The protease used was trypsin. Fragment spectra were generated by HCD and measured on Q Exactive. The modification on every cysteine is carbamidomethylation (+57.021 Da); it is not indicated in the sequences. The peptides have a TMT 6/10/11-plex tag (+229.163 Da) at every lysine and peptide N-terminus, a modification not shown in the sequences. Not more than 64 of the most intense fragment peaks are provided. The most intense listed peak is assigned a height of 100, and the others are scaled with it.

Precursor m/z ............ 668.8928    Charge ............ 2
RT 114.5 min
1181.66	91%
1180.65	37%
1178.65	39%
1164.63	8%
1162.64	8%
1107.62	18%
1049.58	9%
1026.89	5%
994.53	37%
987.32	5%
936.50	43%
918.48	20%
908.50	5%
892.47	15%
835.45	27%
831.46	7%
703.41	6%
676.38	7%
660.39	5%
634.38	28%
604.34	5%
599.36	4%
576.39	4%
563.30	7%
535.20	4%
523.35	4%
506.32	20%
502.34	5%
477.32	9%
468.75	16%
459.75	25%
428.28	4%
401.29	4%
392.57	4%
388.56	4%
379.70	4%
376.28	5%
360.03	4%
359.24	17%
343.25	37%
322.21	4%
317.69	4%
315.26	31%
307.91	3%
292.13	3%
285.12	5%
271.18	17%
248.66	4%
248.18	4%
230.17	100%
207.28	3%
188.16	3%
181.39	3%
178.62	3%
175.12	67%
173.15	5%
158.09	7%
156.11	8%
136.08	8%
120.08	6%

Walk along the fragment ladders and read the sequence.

The precursor appears at m/z 668.8928 with charge 2+; its neutral mass is 1335.771 Da.

y ions read from the C-terminal end; the starting point is water plus a proton (19.018):
y1 175.12: +156.10 = R
y3 401.29: +226.17 = a mass that would fit L/I + L/I
y4 502.34: +101.05 = T
y6 703.41: +201.07 = a mass that would fit N + S
y7 831.46: +128.05 = Q
y8 994.53: +163.07 = Y
MH+ exceeds the last y ion by 342.25, corresponding to L/I with the terminal +229.16

b ions in order from the N-terminus, measured from a proton (1.007):
b1 343.25: +342.24 = L/I with the terminal +229.16
b2 506.32: +163.07 = Y
b3 634.38: +128.06 = Q
b5 835.45: +201.07 = a mass that would fit N + S
b6 936.50: +101.05 = T
b7 1049.58: +113.08 = L/I
Last b ion to MH+ minus water: 269.19 = a mass that would fit L/I + R

Given the precursor mass, the b ion at 1049.58 and the y ion at 175.12 break bonds that are 113.09 apart: L/I

That gives LYQ{201.07}TLLR; these steps do not settle the rest. L = Leu or Ile.

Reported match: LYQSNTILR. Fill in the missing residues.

- SN: calculated 201.075, observed 201.07
Peptide mass: 1335.771 Da (calculated).

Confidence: very strong
Annotated peaks:
  230.17 cleaved tag
  175.12 y1
  936.50 b6
  994.53 y8
  343.25 b1
  315.26 a1
  634.38 b3
  835.45 b5
  918.48 b6-H2O
  506.32 b2
  271.18 y2-NH3
  1049.58 b7
  136.08 imm(Y)
  831.46 y7
  158.09 y1-NH3
  703.41 y6
  502.34 y4
  908.50 a6
  401.29 y3
  292.13 internal YQ